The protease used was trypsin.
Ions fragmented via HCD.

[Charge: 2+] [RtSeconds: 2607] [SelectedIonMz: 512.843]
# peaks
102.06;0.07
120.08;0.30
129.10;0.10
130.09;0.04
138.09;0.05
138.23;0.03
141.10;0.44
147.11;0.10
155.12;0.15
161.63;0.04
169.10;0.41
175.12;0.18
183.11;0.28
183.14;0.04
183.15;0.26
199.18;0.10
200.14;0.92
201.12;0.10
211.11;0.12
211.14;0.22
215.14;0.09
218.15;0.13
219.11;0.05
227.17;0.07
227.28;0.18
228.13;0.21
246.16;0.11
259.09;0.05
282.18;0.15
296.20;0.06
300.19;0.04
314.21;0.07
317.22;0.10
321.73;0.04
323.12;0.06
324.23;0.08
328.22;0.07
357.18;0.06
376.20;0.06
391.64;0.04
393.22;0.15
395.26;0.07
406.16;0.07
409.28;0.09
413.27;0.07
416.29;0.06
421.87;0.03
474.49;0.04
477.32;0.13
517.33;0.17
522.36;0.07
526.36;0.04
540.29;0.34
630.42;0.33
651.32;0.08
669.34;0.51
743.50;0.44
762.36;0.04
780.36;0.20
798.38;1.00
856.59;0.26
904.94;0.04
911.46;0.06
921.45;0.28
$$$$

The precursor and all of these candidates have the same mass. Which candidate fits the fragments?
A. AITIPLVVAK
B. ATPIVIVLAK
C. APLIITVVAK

C
The matched b and y ions number 5 for A, 4 for B and 12 for C.

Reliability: 99%
Peak labels: 129.10 is y1-H2O, 130.09 is y1-NH3, 141.10 is a2, 147.11 is y1, 169.10 is b2, 200.14 is y2-H2O, 201.12 is y2-NH3, 218.15 is y2, 282.18 is b3, 296.20 is int(ITV-H2O), 300.19 is y3-NH3, 314.21 is int(ITV), 317.22 is y3, 324.23 is int(PLI), 328.22 is int(IIT), 395.26 is b4, 413.27 is int(ITVV), 416.29 is y4, 477.32 is y9 2+, 517.33 is y5, 630.42 is y6, 743.50 is y7, 856.59 is y8
Probable second peptide in the scan: NLEEFFAR [z=2] - 175.12 is y1, 228.13 is b2, 246.16 is y2, 357.18 is b3, 393.22 is y3, 540.29 is y4, 669.34 is y5, 780.36 is b6, 798.38 is y6, 911.46 is y7